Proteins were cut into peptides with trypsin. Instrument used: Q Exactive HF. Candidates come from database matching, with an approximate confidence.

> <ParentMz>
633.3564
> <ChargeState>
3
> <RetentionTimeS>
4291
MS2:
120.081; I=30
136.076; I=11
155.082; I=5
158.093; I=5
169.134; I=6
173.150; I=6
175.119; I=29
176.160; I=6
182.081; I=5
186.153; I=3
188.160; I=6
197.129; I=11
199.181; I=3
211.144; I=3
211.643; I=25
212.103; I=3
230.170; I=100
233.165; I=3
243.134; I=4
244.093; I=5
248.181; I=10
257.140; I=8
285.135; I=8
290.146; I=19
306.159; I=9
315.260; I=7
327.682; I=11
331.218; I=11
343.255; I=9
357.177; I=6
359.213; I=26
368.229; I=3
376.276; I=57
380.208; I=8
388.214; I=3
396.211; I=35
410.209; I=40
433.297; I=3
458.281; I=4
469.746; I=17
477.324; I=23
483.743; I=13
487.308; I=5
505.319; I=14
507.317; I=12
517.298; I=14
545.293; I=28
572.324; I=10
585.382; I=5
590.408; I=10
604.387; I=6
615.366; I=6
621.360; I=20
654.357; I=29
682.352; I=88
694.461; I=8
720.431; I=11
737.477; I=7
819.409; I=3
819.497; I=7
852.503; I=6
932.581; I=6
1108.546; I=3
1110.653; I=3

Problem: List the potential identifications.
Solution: [TMT6plex]-EWHHFLVVNMK[TMT6plex]
Estimated probability: 99%

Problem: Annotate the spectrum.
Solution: 230.170: cleaved tag | 682.352: b3 | 376.276: y1 | 410.209: b4^2+ | 120.081: imm(F) | 654.357: a3 | 545.293: b2 | 359.213: b1 | 621.360: y3 | 517.298: a2 | 483.743: b5^2+ | 507.317: y2 | 331.218: a1 | 720.431: y4 | 257.140: int HF-CO | 285.135: int HF | 819.497: y5 | 932.581: y6 | 458.281: y6-NH3^2+ | 819.409: b4

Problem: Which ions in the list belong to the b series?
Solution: b1, b2, b3, b4 and b5.

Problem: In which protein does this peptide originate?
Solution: Phosphatidylethanolamine-binding protein 1 (Pebp1, P70296), residues 83 to 93 (shared; other genes: 1).

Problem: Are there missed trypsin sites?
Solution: Missed sites: 0.